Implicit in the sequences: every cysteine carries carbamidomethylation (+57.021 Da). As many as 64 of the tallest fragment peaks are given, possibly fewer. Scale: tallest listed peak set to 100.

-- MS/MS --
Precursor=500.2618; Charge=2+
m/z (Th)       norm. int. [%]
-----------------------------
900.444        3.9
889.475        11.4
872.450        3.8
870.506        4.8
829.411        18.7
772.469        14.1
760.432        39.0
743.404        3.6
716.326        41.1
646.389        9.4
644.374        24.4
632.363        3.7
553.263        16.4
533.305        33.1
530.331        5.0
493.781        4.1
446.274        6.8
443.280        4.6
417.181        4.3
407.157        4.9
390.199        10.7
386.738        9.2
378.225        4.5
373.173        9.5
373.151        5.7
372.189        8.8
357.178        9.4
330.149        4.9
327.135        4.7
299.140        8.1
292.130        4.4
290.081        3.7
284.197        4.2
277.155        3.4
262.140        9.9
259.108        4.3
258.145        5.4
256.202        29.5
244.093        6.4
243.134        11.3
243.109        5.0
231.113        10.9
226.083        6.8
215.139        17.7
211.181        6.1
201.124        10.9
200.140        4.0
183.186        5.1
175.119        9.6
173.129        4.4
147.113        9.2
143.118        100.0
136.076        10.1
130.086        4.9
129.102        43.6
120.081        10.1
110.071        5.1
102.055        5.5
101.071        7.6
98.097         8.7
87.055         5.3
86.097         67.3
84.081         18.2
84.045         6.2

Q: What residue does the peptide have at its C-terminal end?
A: K, that is, lysine.

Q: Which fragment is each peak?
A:
* 86.097 = imm L/I
* 129.102 = y1-H2O
* 760.432 = y7
* 84.081 = imm K-NH3
* 262.140 = y2
* 147.113 = y1
* 101.071 = imm Q
* 84.045 = a1
* 102.055 = imm E
* 130.086 = y1-NH3
* 743.404 = y7-NH3

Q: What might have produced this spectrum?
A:
1) (-18.01)-EQSRAAIN(+0.98)K, 0.99

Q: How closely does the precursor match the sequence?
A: theoretical_mz=500.2645; error=-5.5 ppm.